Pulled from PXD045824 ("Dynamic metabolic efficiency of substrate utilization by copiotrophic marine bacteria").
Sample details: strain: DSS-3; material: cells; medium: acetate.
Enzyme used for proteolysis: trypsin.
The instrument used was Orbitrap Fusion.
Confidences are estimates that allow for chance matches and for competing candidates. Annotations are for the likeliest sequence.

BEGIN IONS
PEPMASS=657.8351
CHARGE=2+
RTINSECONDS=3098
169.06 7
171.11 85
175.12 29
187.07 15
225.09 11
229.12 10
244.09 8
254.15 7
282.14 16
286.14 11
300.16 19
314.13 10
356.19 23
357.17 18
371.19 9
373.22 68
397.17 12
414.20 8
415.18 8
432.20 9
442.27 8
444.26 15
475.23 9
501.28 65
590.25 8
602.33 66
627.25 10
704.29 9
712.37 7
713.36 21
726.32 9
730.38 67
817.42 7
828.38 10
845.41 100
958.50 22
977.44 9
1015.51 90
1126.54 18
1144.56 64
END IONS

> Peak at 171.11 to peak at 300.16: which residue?
The spacing of 129.05 matches glutamate (E), whose residue mass is 129.04.

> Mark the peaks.
175.12	y1 +R
373.22	y3 +PT
444.26	y4 +A
501.28	y5 +G
602.33	y6 +T
730.38	y7 +Q
845.41	y8 +D
958.50	y9 +L
1015.51	y10 +G
1144.56	y11 +E
171.11	b2 +AV
300.16	b3 +E
357.17	b4 +G
356.19	y3-NH3
712.37	y7-H2O
828.38	y8-NH3
414.20	y8-H2O^2+
1126.54	y11-H2O
282.14	b3-H2O
169.06	int EG-H2O
187.07	int EG
229.12	int VE
244.09	int DQ
286.14	int VEG
415.18	int EGLD

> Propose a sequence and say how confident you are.
1. AVEGLDQTGAPTR | confident

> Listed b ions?
b2, b3 and b4.